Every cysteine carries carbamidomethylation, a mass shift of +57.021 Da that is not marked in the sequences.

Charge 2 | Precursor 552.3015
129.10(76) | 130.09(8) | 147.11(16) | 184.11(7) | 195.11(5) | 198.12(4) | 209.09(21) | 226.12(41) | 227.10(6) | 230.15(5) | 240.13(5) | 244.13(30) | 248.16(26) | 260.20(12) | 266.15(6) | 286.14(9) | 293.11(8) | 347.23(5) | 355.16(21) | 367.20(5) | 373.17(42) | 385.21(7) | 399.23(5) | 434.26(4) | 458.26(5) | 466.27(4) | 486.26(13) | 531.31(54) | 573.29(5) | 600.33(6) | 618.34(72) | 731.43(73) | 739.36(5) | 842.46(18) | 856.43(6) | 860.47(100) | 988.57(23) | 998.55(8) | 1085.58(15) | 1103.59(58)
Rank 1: DKEISPSVTK
Confidence: 99%
Modified residues: none
Molecular formula: C47H82N12O18
Calculated monoisotopic mass: 1102.5870 Da
Error: +1.3 ppm
Matched intensity: 87%
Bonds covered: 9 of 9
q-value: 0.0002
Measured neutral mass: 1102.588 Da
Residues whose order the peaks leave open: none
Peak labels:
129.10(76) [y1-H2O+] | 130.09(8) [y1-NH3+] | 147.11(16) [y1+] | 184.11(7) [unassigned] | 195.11(5) [unassigned] | 198.12(4) [unassigned] | 209.09(21) [unassigned] | 226.12(41) [b2-H2O+] | 227.10(6) [b2-NH3+] | 230.15(5) [y2-H2O+] | 240.13(5) [unassigned] | 244.13(30) [b2+] | 248.16(26) [y2+] | 260.20(12) [unassigned] | 266.15(6) [unassigned] | 286.14(9) [unassigned] | 293.11(8) [unassigned] | 347.23(5) [y3+] | 355.16(21) [b3-H2O+] | 367.20(5) [unassigned] | 373.17(42) [b3+] | 385.21(7) [internal ISPS] | 399.23(5) [unassigned] | 434.26(4) [y4+] | 458.26(5) [a4+] | 466.27(4) [unassigned] | 486.26(13) [b4+] | 531.31(54) [y5+] | 573.29(5) [b5+] | 600.33(6) [y6-H2O+] | 618.34(72) [y6+] | 731.43(73) [y7+] | 739.36(5) [b7-H2O+] | 842.46(18) [y8-H2O+] | 856.43(6) [b8+] | 860.47(100) [y8+] | 988.57(23) [y9+] | 998.55(8) [unassigned] | 1085.58(15) [unassigned] | 1103.59(58) [precursor+]

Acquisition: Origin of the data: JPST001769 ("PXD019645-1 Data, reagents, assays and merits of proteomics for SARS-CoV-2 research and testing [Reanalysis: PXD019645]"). The peptides come from proteins digested with trypsin. The spectra were recorded on Orbitrap Fusion Lumos.